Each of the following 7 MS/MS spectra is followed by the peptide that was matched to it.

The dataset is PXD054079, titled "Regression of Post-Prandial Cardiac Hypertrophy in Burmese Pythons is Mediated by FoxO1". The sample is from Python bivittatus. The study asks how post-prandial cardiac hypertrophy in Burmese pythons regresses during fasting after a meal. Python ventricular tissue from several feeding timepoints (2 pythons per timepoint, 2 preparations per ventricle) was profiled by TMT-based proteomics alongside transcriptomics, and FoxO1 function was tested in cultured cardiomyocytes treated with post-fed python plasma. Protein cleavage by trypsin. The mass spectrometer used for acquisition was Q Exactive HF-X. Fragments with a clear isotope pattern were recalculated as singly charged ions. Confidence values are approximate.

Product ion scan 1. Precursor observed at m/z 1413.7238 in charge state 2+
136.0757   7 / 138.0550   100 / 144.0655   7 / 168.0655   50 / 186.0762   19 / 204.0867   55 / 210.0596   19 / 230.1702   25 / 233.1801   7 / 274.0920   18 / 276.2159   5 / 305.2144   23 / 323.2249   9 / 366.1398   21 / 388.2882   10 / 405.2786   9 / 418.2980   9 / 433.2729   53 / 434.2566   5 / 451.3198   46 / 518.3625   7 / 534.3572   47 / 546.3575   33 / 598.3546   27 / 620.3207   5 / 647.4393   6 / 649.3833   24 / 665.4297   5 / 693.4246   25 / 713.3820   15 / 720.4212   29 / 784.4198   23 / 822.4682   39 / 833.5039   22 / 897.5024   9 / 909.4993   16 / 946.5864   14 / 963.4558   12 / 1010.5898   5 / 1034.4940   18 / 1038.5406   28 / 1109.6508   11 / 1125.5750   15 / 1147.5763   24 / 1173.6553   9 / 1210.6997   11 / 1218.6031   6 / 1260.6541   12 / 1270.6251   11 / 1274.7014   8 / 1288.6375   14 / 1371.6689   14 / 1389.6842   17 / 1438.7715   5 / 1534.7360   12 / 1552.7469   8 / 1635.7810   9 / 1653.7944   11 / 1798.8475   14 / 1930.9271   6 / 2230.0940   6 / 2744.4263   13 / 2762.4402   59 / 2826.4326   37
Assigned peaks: 451.32 is y(1) | 598.35 is y(2) | 713.38 is y(3) | 784.42 is y(4) | 897.50 is y(5) | 1010.59 is y(6) | 1173.66 is y(7) | 1274.70 is y(8) | 433.27 is b(1) | 546.36 is b(2) | 693.42 is b(3) | 822.47 is b(4) | 909.50 is b(5) | 1038.54 is b(6) | 1125.58 is b(7) | 1288.64 is b(8) | 1389.68 is b(9) | 1552.75 is b(10) | 1653.79 is b(11) | 534.36 is y(2)-CH4SO | 649.38 is y(3)-CH4SO | 720.42 is y(4)-CH4SO | 833.50 is y(5)-CH4SO | 946.59 is y(6)-CH4SO | 1109.65 is y(7)-CH4SO | 1210.70 is y(8)-CH4SO | 1270.63 is b(8)-H2O | 1371.67 is b(9)-H2O | 1534.74 is b(10)-H2O | 1635.78 is b(11)-H2O | 1798.85 is b(12)-H2O | 405.28 is a(1) | 518.36 is a(2) | 665.43 is a(3) | 1260.65 is a(8) | 2826.43 is precursor | 136.08 is imm(Y) | 305.21 is cleaved tag
Proposed sequence: [TMTpro]-QLFESESYTYTYLLADM[Oxidation]K[TMTpro] (0.99)
PTMs: a TMTpro tag on the N-terminus, oxidation on M17 and a TMTpro tag on K18
Taxon: Python bivittatus

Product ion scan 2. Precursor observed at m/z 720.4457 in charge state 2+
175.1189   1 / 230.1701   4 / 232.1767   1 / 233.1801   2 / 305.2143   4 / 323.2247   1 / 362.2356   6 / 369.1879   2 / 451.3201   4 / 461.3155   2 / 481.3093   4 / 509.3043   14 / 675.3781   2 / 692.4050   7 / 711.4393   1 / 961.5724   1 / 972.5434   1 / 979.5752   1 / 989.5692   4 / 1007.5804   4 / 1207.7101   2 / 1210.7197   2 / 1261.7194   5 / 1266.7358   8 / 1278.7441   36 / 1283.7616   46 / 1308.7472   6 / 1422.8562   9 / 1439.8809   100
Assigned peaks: 451.32 is y(1) | 979.58 is y(6) | 461.32 is b(1) | 989.57 is b(6) | 961.57 is y(6)-H2O | 972.54 is b(6)-NH3 | 711.44 is precursor-H2O++ | 1439.88 is precursor | 305.21 is cleaved tag
Proposed sequence: [TMTpro]-RSQALEK[TMTpro] (0.90)
PTMs: a TMTpro tag on the N-terminus and a TMTpro tag on K7
Taxon: Python bivittatus

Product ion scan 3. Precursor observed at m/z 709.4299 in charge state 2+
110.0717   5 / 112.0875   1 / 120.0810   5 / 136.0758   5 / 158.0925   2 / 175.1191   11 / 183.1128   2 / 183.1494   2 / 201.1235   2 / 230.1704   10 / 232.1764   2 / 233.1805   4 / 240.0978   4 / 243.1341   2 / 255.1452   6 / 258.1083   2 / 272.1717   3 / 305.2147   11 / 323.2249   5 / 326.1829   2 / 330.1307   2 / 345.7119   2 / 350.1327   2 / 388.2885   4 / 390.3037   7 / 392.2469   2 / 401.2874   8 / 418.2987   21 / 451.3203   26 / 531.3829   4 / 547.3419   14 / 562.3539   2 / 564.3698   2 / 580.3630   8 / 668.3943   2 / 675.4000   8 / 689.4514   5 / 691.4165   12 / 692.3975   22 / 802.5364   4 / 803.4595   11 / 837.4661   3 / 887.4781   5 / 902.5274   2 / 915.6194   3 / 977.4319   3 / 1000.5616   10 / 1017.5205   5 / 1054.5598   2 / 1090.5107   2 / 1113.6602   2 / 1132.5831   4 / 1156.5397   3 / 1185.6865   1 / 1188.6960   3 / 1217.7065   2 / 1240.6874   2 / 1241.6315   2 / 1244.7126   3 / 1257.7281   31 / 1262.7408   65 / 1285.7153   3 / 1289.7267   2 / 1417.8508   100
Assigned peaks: 175.12 is y(1) | 272.17 is y(2) | 887.48 is y(8) | 1000.56 is y(9) | 418.30 is b(1) | 531.38 is b(2) | 689.45 is b(4) | 802.54 is b(5) | 915.62 is b(6) | 158.09 is y(1)-NH3 | 255.15 is y(2)-NH3 | 326.18 is y(3)-NH3 | 390.30 is a(1) | 1417.85 is precursor | 112.09 is imm(R-NH3) | 305.21 is cleaved tag
Proposed sequence: [TMTpro]-LLGTLLC[Carbamidomethyl]APR (0.99)
PTMs: a TMTpro tag on the N-terminus and carbamidomethylation on C7
Taxon: Python bivittatus

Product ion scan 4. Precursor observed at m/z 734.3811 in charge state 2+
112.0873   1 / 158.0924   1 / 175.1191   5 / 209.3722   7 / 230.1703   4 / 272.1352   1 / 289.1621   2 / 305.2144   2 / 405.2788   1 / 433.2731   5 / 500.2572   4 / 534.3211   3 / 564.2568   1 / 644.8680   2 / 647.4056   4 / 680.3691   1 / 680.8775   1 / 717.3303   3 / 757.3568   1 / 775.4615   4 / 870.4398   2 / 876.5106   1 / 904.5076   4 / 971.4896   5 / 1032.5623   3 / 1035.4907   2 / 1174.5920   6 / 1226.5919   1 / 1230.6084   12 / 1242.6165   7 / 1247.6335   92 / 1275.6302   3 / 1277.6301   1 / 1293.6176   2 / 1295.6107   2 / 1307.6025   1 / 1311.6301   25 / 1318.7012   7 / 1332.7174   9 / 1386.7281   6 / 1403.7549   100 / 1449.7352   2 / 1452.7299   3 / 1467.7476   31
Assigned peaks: 175.12 is y(1) | 289.16 is y(2) | 564.26 is y(4) | 1035.49 is y(8) | 433.27 is b(1) | 534.32 is b(2) | 647.41 is b(3) | 775.46 is b(4) | 904.51 is b(5) | 1032.56 is b(6) | 158.09 is y(1)-NH3 | 272.14 is y(2)-NH3 | 500.26 is y(4)-CH4SO | 757.36 is y(6)-CH4SO | 870.44 is y(7)-CH4SO | 971.49 is y(8)-CH4SO | 1275.63 is b(8)-H2O | 405.28 is a(1) | 876.51 is a(5) | 1467.75 is precursor | 112.09 is imm(R-NH3) | 305.21 is cleaved tag
Proposed sequence: [TMTpro]-QTLQEQM[Oxidation]NR (0.90)
PTMs: a TMTpro tag on the N-terminus and oxidation on M7
Taxon: Python bivittatus

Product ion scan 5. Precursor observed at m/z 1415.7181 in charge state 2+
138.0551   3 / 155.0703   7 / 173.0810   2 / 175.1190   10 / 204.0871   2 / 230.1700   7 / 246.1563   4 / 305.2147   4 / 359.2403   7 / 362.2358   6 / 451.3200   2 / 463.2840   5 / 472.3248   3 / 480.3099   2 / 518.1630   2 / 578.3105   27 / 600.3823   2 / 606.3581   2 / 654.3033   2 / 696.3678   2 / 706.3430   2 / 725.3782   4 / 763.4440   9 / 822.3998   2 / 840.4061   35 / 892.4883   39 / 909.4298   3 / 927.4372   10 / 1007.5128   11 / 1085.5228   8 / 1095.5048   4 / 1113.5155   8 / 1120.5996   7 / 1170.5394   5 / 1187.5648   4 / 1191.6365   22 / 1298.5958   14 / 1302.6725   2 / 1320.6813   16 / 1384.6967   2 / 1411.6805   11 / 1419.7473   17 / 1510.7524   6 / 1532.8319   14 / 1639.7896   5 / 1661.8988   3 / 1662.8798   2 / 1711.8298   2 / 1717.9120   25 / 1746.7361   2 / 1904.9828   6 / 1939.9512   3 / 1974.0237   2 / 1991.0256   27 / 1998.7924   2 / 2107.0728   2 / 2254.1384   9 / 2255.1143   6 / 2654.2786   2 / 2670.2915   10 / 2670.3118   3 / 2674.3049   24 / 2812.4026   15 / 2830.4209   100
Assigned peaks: 175.12 is y(1) | 246.16 is y(2) | 359.24 is y(3) | 472.32 is y(4) | 600.38 is y(5) | 763.44 is y(6) | 892.49 is y(7) | 1007.51 is y(8) | 1120.60 is y(9) | 1191.64 is y(10) | 1320.68 is y(11) | 1419.75 is y(12) | 1532.83 is y(13) | 1717.91 is y(15) | 1991.03 is y(17) | 362.24 is b(1) | 463.28 is b(2) | 578.31 is b(3) | 725.38 is b(4) | 840.41 is b(5) | 927.44 is b(6) | 1113.52 is b(7) | 1170.54 is b(8) | 1298.60 is b(9) | 1411.68 is b(10) | 1510.75 is b(11) | 1639.79 is b(12) | 1302.67 is y(11)-H2O | 822.40 is b(5)-H2O | 909.43 is b(6)-H2O | 1095.50 is b(7)-H2O | 1085.52 is a(7) | 2830.42 is precursor | 305.21 is cleaved tag
Proposed sequence: [TMTpro]-GTDFDSWGQLVEAIDEYQILAR (0.99)
PTMs: a TMTpro tag on the N-terminus
Taxon: Python bivittatus

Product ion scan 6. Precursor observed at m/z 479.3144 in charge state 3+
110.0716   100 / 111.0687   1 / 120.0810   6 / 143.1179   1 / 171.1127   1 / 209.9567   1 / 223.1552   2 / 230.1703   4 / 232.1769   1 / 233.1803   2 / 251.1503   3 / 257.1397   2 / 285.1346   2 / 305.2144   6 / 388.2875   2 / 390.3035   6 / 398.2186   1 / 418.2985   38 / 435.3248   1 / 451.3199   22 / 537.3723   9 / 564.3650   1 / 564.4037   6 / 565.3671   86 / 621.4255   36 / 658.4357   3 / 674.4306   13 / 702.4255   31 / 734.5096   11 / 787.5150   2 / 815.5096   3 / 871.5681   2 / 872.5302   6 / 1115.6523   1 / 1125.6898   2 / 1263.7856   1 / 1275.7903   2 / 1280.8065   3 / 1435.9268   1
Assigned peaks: 451.32 is y(1) | 564.40 is y(2) | 621.43 is y(3) | 734.51 is y(4) | 871.57 is y(5) | 418.30 is b(1) | 565.37 is b(2) | 702.43 is b(3) | 815.51 is b(4) | 872.53 is b(5) | 390.30 is a(1) | 537.37 is a(2) | 674.43 is a(3) | 787.52 is a(4) | 1435.93 is precursor | 143.12 is internal LG-CO | 171.11 is internal LG | 223.16 is internal HL-CO | 251.15 is internal HL | 257.14 is internal FH-CO | 285.13 is internal FH | 398.22 is internal FHL | 110.07 is imm(H) | 120.08 is imm(F) | 305.21 is cleaved tag
Proposed sequence: [TMTpro]-LFHLGLK[TMTpro] (0.99)
PTMs: a TMTpro tag on the N-terminus and a TMTpro tag on K7
Taxon: Python bivittatus

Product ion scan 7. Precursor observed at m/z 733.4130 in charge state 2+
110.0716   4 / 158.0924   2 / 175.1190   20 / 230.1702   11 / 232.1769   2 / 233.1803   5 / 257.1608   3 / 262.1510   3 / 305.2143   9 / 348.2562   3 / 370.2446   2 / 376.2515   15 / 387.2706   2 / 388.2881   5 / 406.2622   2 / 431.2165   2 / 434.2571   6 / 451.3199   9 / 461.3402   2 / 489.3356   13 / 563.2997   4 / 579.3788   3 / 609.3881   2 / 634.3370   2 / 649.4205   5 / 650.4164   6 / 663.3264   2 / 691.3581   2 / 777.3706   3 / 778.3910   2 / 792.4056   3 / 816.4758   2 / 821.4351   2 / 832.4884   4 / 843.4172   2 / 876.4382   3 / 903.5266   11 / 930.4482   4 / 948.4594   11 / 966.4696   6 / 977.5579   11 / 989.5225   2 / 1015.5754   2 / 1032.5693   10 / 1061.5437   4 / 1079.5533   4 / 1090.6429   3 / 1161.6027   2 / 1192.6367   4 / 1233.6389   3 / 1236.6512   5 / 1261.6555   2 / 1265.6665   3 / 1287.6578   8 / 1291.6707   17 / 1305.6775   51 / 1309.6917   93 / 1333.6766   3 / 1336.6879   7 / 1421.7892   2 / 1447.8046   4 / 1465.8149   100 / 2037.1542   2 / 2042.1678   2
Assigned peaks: 175.12 is y(1) | 387.27 is y(3) | 832.49 is y(8) | 903.53 is y(9) | 1032.57 is y(10) | 434.26 is b(1) | 563.30 is b(2) | 634.34 is b(3) | 691.36 is b(4) | 778.39 is b(5) | 966.47 is b(7) | 1079.55 is b(8) | 1192.64 is b(9) | 158.09 is y(1)-NH3 | 257.16 is y(2)-NH3 | 370.24 is y(3)-NH3 | 948.46 is b(7)-H2O | 1061.54 is b(8)-H2O | 406.26 is a(1) | 1465.81 is precursor | 305.21 is cleaved tag
Proposed sequence: [TMTpro]-EEAGSTSILVR (0.99)
PTMs: a TMTpro tag on the N-terminus
Taxon: Python bivittatus